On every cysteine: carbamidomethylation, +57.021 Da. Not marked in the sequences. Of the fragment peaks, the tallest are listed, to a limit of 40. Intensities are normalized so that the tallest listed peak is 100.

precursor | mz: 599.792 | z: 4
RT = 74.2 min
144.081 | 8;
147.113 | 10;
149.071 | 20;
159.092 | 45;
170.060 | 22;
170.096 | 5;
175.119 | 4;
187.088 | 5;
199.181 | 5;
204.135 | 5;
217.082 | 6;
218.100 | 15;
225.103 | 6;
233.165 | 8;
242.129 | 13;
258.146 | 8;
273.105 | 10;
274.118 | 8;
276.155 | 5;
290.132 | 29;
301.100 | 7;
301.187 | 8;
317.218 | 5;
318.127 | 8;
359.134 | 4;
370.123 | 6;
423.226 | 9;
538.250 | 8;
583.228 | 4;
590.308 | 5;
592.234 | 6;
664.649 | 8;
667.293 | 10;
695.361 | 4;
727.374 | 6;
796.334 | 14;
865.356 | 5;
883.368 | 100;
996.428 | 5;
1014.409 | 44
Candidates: {"GSFITDEEQHACPRPAPQLSR": "60%"}
Annotation:
b3-H2O: 274.12
y17 3+: 664.65
y1: 175.12
y12 2+: 695.36
Apparently also in the isolation window: WMSEEDFEK/2 at m/z 600.75, with y1 147.11, y2 276.16, b2 318.13, y3 423.23, y4 538.25, y5 667.29, y6 796.33, y7 883.37, y8 1014.41

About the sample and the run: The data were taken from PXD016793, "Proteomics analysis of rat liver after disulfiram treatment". Species sampled: Rattus norvegicus. Conditions of this sample: strain: Sprague-Dawley; material: liver; treatment: none (standard diet alone); dose: 0 mg/kg body weight; medium: standard diet; time: 12 weeks. Proteins were proteolysed with trypsin. Measured on Q Exactive (HCD).